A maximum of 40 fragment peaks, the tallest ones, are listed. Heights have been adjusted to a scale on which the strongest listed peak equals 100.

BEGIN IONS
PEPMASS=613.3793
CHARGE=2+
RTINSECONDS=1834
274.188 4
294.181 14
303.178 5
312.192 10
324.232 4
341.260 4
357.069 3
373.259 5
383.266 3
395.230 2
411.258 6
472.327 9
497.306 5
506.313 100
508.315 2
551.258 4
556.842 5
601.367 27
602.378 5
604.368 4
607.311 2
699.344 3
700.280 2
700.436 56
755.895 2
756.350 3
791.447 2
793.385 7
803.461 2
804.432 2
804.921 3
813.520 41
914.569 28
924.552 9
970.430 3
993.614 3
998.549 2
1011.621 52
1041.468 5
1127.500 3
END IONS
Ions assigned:
  274.188 y2 +VR
  373.259 y3 +V
  472.327 y4 +V
  601.367 y5 +E
  700.436 y6 +V
  813.520 y7 +I
  914.569 y8 +T
  1011.621 y9 +P
  506.313 y9++
  556.842 y10++ +T
  312.192 b3 +LTP
  993.614 y9-H2O
  497.306 y9-H2O++
  294.181 b3-H2O
  395.230 b4-H2O
  508.315 b5-H2O
  411.258 int PTIV
Best hit: LTPTIVEVVVR (prob. 0.99)
PTMs: none
Elemental formula: C56H100N14O16
Theoretical neutral mass: 1224.7442 Da
Share of listed intensity explained: 82%
Precursor neutral mass: 1224.744 Da

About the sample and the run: Sampled organism(s): Myxococcus xanthus DK 1622. Experimental condition: strain: DK1622 background; material: cells. Digestion enzyme: trypsin. Which instrument and fragmentation? Orbitrap Exploris 480 and HCD.